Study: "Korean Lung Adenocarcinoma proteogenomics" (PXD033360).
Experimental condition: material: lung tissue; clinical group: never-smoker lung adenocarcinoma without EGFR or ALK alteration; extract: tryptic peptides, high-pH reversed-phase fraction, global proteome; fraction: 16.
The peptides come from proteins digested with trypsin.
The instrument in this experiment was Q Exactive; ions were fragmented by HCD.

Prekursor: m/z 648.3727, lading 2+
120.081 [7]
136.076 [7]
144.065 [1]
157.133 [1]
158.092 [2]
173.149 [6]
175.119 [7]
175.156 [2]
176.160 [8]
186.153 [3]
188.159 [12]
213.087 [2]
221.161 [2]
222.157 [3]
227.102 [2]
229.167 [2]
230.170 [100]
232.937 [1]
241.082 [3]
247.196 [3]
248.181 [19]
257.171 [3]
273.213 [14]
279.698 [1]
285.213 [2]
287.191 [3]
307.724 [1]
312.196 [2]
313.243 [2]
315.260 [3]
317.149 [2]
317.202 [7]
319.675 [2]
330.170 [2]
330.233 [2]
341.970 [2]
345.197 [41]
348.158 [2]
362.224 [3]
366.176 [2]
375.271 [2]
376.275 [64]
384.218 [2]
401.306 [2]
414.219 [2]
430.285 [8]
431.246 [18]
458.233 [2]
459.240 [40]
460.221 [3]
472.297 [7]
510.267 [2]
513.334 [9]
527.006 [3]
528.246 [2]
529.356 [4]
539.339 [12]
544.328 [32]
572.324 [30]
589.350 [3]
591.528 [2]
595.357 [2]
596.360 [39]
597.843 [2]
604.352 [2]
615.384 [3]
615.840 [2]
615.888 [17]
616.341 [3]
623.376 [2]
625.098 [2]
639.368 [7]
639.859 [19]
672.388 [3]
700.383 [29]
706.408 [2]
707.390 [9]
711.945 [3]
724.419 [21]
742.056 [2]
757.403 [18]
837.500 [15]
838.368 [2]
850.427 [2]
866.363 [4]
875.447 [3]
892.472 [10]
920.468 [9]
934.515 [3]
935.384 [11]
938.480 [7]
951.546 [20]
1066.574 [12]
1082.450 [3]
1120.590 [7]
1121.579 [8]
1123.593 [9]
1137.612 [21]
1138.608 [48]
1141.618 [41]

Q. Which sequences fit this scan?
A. (tmt)-DNLQGYK(tmt) (confidence 99%)

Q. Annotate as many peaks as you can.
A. cleaved tag = 230.170, y1+ = 376.275, b1+ = 345.197, b2+ = 459.240, y3+ = 596.360, a3+ = 544.328, b3+ = 572.324, b4+ = 700.383, y4+ = 724.419, y6+ = 951.546, precursor-NH3++ = 639.859, b5+ = 757.403, a2+ = 431.246, y5+ = 837.500, y2+ = 539.339, a6+ = 892.472, b6+ = 920.468, y4-NH3+ = 707.390, a1+ = 317.202, precursor-H2O++ = 639.368, immonium Y = 136.076, a4+ = 672.388, y6-NH3+ = 934.515, y4-H2O+ = 706.408

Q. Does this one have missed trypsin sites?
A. No missed sites.

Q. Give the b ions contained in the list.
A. b1, b2, b3, b4, b5 and b6.

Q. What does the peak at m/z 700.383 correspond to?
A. m/z 700.383 = b4+; the first 4 residues (DNLQ), charge 1+.